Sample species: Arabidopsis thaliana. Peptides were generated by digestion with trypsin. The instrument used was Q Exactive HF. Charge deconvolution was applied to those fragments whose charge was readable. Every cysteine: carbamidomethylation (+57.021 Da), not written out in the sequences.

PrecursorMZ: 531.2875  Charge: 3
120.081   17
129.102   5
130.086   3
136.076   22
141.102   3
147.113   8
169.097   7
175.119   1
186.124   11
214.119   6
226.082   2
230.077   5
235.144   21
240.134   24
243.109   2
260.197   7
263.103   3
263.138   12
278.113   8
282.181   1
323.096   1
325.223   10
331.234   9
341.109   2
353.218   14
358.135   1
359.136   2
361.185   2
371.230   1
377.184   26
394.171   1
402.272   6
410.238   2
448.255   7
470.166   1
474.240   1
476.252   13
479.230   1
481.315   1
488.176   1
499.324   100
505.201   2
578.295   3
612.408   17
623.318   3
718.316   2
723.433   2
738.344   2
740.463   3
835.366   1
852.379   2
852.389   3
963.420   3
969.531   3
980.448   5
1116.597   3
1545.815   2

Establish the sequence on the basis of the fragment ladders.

In neutral form, the 3+ precursor at m/z 531.2875 has a mass of 1590.841 Da.

The y-ion series, read from the C-terminus, with a start of 19.018 (water plus a proton):
y1 147.113: +128.095 = K
y2 260.197: +113.084 = L/I
y3 331.234: +71.037 = A
y4 402.272: +71.038 = A
y5 499.324: +97.052 = P
y6 612.408: +113.084 = L/I
y7 740.463: +128.055 = Q
y9 969.531: +229.068 = a gap that could be D + N
y10 1116.597: +147.066 = F
How far from the last y ion to MH+? 475.25 = an unresolved gap

b series, read from the N-terminus, beginning at a proton (1.007):
b2 263.138: +262.131 = a gap that could be V + Y
b3 377.184: +114.046 = N
b4 476.252: +99.068 = V
b5 623.318: +147.066 = F
b6 738.344: +115.026 = D
b7 852.389: +114.045 = N
b8 980.448: +128.059 = Q

From these steps alone: <262.131>NVFDNQLPAALK. Any L could be I.

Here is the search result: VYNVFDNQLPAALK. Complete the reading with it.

VY weighs 262.132, for the gap of 262.131.
Whole peptide: calculated 1590.841 Da, measured 1590.841.

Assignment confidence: firm, 99%
Annotated peaks: 147.113 [y1], 260.197 [y2], 331.234 [y3], 402.272 [y4], 499.324 [y5], 612.408 [y6], 740.463 [y7], 969.531 [y9], 1116.597 [y10], 263.138 [b2], 377.184 [b3], 476.252 [b4], 623.318 [b5], 738.344 [b6], 852.389 [b7], 980.448 [b8], 129.102 [y1-H2O], 130.086 [y1-NH3], 723.433 [y7-NH3], 835.366 [b7-NH3], 963.420 [b8-NH3], 235.144 [a2], 448.255 [a4], 141.102 [internal PA-CO], 169.097 [internal PA], 186.124 [internal NV-CO], 214.119 [internal NV], 230.077 [internal DN], 240.134 [internal PAA], 243.109 [internal NQ], 263.103 [internal FD], 278.113 [internal YN], 282.181 [internal LPA], 353.218 [internal LPAA], 358.135 [internal DNQ], 361.185 [internal NVF], 410.238 [internal QLPA], 505.201 [internal FDNQ], 120.081 [immonium F], 136.076 [immonium Y]